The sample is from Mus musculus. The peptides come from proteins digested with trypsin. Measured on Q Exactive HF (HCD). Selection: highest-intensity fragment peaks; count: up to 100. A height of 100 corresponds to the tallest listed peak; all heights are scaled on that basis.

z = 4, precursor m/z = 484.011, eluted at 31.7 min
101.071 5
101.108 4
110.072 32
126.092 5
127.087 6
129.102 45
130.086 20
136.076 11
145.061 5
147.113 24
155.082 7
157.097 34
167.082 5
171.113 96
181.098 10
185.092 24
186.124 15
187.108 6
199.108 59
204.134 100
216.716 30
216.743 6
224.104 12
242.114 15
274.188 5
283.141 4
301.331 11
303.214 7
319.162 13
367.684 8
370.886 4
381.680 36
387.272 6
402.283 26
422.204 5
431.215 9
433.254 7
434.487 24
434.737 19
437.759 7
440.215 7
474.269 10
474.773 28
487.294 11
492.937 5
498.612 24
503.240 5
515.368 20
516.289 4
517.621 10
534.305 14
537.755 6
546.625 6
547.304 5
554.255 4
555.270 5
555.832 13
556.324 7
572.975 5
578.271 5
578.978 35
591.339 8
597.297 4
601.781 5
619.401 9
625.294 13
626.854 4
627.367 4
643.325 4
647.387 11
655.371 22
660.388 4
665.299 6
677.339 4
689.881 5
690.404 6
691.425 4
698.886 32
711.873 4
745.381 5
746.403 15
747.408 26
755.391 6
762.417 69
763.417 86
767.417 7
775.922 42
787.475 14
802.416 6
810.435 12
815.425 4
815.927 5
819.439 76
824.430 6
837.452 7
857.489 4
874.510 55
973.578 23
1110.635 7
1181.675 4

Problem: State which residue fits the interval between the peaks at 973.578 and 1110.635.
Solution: The residue matching the gap of 137.057 is histidine (H), residue mass 137.059.

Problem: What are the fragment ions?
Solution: [(147.113, "y_1"), (303.214, "y_2"), (402.283, "y_3"), (515.368, "y_4"), (787.475, "y_7"), (874.510, "y_8"), (437.759, "y_8++"), (973.578, "y_9"), (487.294, "y_9++"), (1110.635, "y_10"), (370.886, "y_10+++"), (1181.675, "y_11"), (591.339, "y_11++"), (626.854, "y_12++"), (655.371, "y_13++"), (698.886, "y_14++"), (747.408, "y_15++"), (498.612, "y_15+++"), (775.922, "y_16++"), (517.621, "y_16+++"), (819.439, "y_17++"), (546.625, "y_17+++"), (578.978, "y_18+++"), (434.487, "y_18++++"), (199.108, "b_2"), (440.215, "b_5"), (129.102, "y_1-H2O"), (130.086, "y_1-NH3"), (857.489, "y_8-NH3"), (547.304, "y_10-NH3++"), (689.881, "y_14-H2O++"), (767.417, "y_16-NH3++"), (810.435, "y_17-H2O++"), (181.098, "b_2-H2O"), (422.204, "b_5-H2O"), (171.113, "a_2"), (127.087, "GP-CO internal"), (145.061, "SG internal"), (155.082, "GP internal"), (157.097, "PS-CO internal"), (167.082, "PS-H2O internal"), (185.092, "PS internal"), (187.108, "VS internal"), (224.104, "PSG-H2O internal"), (242.114, "PSG internal"), (101.071, "Q immonium"), (101.108, "K immonium"), (110.072, "H immonium"), (434.737, "y_18++++ iso1")]

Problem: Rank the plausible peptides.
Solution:
1. PTPSGPSGAAHVSGSQIVRK - 99%